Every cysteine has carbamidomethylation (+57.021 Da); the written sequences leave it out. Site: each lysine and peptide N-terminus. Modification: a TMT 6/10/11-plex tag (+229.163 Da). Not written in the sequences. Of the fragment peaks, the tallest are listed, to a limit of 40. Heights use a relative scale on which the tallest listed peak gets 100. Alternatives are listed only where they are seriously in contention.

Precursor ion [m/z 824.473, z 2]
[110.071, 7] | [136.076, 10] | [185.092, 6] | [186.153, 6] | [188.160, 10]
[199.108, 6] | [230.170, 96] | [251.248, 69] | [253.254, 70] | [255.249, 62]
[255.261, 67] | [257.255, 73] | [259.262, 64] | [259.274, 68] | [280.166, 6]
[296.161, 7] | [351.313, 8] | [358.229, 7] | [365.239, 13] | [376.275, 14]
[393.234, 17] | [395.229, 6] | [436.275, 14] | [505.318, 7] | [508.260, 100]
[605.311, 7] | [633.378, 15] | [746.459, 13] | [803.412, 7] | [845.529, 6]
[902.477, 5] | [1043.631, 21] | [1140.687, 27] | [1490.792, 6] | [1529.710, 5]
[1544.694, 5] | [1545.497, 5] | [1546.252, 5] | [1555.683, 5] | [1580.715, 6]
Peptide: YDPPTVLQEK 99%
Modified residues: only the fixed ones
Share of listed intensity explained: 39%
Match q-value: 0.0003
Explained peaks:
ion	m/z
y1	376.28
y2	505.32
y3	633.38
y4	746.46
y5	845.53
y7	1043.63
y8	1140.69
b1	393.23
b2	508.26
b3	605.31
b5	803.41
b6	902.48
a1	365.24
PPT internal	296.16
PPTV internal	395.23
immonium Y	136.08
tag ion	230.17

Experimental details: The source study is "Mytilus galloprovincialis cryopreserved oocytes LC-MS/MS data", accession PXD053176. Sample origin: Mytilus galloprovincialis. Sample conditions: material: oocytes; multiplexed conditions: seawater control, DMSO 1.5 M, ethylene glycol 1.5 M, each cryoprotectant with flash freezing or monitored slow freezing; fraction: 4. Enzymatic digestion was performed using trypsin. For these measurements the instrument was LTQ Orbitrap Elite.